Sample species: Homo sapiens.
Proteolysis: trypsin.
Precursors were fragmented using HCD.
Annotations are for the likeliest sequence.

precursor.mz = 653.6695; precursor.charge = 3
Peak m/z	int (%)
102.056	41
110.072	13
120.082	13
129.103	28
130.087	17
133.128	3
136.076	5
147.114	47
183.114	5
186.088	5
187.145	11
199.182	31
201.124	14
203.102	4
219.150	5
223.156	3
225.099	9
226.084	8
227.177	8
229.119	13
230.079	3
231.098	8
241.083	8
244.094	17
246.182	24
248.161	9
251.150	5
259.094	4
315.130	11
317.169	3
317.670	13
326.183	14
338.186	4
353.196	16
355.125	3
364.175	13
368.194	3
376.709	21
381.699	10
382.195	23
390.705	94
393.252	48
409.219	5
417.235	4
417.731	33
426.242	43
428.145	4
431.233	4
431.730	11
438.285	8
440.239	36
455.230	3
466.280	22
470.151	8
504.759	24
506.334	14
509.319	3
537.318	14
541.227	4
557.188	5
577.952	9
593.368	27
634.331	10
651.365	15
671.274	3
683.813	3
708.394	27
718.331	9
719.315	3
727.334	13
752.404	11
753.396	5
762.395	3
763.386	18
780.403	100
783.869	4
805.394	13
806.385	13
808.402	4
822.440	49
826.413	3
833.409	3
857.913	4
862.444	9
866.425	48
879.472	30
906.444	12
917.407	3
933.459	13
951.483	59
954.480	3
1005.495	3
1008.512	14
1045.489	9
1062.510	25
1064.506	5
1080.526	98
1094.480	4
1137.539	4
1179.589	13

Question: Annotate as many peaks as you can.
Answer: 147.114 (y1), 246.182 (y2), 393.252 (y3), 506.334 (y4), 593.368 (y5), 708.394 (y6), 822.440 (y7), 951.483 (y8), 1080.526 (y9), 1179.589 (y10), 353.196 (b3), 466.280 (b4), 537.318 (b5), 651.365 (b6), 326.183 (b6^2+), 780.403 (b7), 390.705 (b7^2+), 879.472 (b8), 440.239 (b8^2+), 1008.512 (b9), 504.759 (b9^2+), 683.813 (b12^2+), 727.334 (b13^2+), 783.869 (b14^2+), 129.103 (y1-H2O), 130.087 (y1-NH3), 1062.510 (y9-H2O), 634.331 (b6-NH3), 317.670 (b6-NH3^2+), 762.395 (b7-H2O), 763.386 (b7-NH3), 381.699 (b7-H2O^2+), 382.195 (b7-NH3^2+), 862.444 (b8-NH3), 431.233 (b8-H2O^2+), 431.730 (b8-NH3^2+), 718.331 (b13-H2O^2+), 438.285 (a4), 509.319 (a5), 752.404 (a7), 183.114 (internal SI-H2O), 186.088 (internal AN), 201.124 (internal SI), 223.156 (internal HI-CO), 225.099 (internal SH), 226.084 (internal NE-H2O), 229.119 (internal EV), 230.079 (internal ND), 231.098 (internal EE-CO), 241.083 (internal EE-H2O), 244.094 (internal NE), 251.150 (internal HI), 259.094 (internal EE), 315.130 (internal ANE), 338.186 (internal SHI), 409.219 (internal SHIA), 102.056 (imm. E), 110.072 (imm. H), 120.082 (imm. F)

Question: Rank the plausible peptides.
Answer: KSHIANEVEENDSIFVK [secure]

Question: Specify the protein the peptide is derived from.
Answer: Fanconi anemia group D2 protein (FANCD2, Q9BXW9), residues 34 to 50.